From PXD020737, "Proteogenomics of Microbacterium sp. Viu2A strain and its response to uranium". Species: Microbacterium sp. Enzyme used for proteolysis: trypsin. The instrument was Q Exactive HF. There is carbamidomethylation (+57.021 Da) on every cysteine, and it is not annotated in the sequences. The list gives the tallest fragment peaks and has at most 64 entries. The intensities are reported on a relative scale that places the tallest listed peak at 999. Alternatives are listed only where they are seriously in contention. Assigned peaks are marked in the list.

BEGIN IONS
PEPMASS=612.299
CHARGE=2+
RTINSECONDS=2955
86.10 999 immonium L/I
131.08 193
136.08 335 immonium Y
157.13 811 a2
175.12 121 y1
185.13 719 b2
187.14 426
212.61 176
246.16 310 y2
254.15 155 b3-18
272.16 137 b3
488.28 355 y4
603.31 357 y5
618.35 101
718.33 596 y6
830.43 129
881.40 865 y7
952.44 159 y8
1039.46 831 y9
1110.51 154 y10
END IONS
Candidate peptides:
- LASAYDDIEAR (confidence 0.99)
Mods: none
Matched intensity: 87%
Bond coverage: 9 of 10
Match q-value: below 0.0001
Neutral mass: 1222.583 Da
Order not fixed by the main ion series: I8-E9